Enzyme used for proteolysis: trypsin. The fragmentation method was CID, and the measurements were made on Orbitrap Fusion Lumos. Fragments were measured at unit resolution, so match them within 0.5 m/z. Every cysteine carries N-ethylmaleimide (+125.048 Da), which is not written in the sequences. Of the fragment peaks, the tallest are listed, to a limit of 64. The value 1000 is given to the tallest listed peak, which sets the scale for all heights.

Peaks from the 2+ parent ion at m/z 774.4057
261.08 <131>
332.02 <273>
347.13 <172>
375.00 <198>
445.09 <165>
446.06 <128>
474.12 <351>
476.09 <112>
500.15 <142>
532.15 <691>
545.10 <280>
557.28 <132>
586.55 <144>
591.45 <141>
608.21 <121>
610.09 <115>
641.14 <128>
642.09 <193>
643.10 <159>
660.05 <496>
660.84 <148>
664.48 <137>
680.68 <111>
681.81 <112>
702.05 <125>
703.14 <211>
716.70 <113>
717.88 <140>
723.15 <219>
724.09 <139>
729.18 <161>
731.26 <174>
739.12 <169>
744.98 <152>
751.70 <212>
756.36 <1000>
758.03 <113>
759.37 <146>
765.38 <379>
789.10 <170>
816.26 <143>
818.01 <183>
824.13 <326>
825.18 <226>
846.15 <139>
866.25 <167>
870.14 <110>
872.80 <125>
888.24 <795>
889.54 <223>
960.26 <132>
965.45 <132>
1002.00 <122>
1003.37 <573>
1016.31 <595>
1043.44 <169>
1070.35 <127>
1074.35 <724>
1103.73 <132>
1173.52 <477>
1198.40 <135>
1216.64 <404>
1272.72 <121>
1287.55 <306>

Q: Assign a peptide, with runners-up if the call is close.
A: {"GFAVVADEVQSLANK": "99%"}

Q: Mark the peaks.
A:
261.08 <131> y2
332.02 <273> y3
347.13 <172> ?
375.00 <198> b4
445.09 <165> y4
446.06 <128> ?
474.12 <351> b5
476.09 <112> ?
500.15 <142> ?
532.15 <691> y5
545.10 <280> b6
557.28 <132> ?
586.55 <144> ?
591.45 <141> ?
608.21 <121> ?
610.09 <115> ?
641.14 <128> ?
642.09 <193> b7-H2O or y6-H2O
643.10 <159> ?
660.05 <496> y6 or b7
660.84 <148> ?
664.48 <137> ?
680.68 <111> ?
681.81 <112> ?
702.05 <125> ?
703.14 <211> ?
716.70 <113> ?
717.88 <140> ?
723.15 <219> ?
724.09 <139> ?
729.18 <161> ?
731.26 <174> ?
739.12 <169> ?
744.98 <152> ?
751.70 <212> ?
756.36 <1000> ?
758.03 <113> ?
759.37 <146> y7
765.38 <379> parent-H2O 2+
789.10 <170> b8
816.26 <143> ?
818.01 <183> ?
824.13 <326> ?
825.18 <226> ?
846.15 <139> ?
866.25 <167> ?
870.14 <110> ?
872.80 <125> ?
888.24 <795> y8 or b9
889.54 <223> ?
960.26 <132> ?
965.45 <132> ?
1002.00 <122> ?
1003.37 <573> y9
1016.31 <595> b10
1043.44 <169> ?
1070.35 <127> ?
1074.35 <724> y10
1103.73 <132> ?
1173.52 <477> y11
1198.40 <135> b12-H2O
1216.64 <404> b12
1272.72 <121> ?
1287.55 <306> b13